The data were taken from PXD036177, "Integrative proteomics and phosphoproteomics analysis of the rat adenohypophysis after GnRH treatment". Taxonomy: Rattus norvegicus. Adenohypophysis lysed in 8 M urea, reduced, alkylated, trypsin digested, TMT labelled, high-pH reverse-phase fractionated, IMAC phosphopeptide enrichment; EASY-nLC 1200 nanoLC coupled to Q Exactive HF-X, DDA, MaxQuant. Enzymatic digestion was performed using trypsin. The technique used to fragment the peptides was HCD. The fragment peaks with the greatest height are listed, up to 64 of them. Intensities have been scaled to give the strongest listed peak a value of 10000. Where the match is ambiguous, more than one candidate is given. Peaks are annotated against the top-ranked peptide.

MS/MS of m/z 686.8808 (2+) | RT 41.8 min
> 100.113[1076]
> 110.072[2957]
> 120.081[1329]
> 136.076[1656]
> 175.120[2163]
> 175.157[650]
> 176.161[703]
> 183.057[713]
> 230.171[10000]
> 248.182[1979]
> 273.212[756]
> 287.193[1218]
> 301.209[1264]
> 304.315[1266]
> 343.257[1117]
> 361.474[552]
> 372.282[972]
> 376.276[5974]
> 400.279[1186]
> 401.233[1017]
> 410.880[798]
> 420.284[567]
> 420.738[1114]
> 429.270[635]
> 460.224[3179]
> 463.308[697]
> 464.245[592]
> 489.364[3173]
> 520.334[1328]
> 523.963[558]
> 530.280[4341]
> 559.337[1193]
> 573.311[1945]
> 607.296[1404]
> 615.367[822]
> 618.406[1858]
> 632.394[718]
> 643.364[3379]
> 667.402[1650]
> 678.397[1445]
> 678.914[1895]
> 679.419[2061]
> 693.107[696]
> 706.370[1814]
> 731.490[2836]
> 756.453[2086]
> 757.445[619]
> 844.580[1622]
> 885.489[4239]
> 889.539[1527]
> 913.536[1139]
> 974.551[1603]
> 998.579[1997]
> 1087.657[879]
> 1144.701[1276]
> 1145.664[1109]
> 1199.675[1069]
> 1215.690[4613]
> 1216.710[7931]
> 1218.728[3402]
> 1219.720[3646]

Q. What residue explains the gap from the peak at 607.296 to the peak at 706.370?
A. Peak-to-peak difference 99.074; matches valine (V), residue mass 99.068.

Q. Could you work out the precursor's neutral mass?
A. 1371.747 Da. Working: subtract the proton mass 1.00728 from the m/z, then multiply by 2.

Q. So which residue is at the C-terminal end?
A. Lysine, K.

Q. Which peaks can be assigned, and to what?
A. y1 +K[TMT6plex] (376.276); y2 +S (463.308); y3 +G (520.334); y4 +F (667.402); y6 +FV (913.536); b2 +[TMT6plex]-DD (460.224); b3 +F (607.296); b4 +V (706.370); immonium F (120.081); cleaved tag (230.171)

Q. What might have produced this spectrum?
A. [TMT6plex]-DDFVFGSK[TMT6plex] (0.99)